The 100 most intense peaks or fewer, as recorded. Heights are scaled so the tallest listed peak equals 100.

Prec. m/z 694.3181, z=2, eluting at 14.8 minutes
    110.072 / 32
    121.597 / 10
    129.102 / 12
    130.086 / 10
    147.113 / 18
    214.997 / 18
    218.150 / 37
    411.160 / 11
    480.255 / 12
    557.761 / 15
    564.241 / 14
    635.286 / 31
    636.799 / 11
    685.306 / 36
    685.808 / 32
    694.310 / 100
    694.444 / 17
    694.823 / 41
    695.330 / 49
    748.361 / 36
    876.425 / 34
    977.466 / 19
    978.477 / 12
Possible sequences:
* DGTHTQLAGC(cam)EAK, probability 99%
Modifications: carbamidomethylation on C10; Formula: C55H90N18O22S; Error: +1.3 ppm; Explained intensity: 78%; Cleavages seen: 9 of 12; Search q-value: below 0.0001; From protein: L-type lectin-like domain-containing protein (100119012, A0A7M7HAT4); Residues: 167-179; Order taken from the database: G2-T3, G9-E11
Marked peaks: {"110.072": "Imm-H", "129.102": "y1-H2O+", "130.086": "y1-NH3+", "147.113": "y1+", "218.150": "y2+", "411.160": "b4+", "480.255": "HTQL internal", "557.761": "y10++", "564.241": "y5+", "635.286": "y6+", "636.799": "y12++", "685.306": "prec-H2O++", "685.808": "prec-H2O++ iso1", "694.310": "prec++", "748.361": "y7+", "876.425": "y8+", "977.466": "y9+", "978.477": "y9+ iso1"}

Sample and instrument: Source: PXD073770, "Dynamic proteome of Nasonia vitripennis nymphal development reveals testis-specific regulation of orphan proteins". Sample organism: Nasonia vitripennis. The enzyme used for digestion was trypsin. The instrument in this experiment was Q Exactive HF.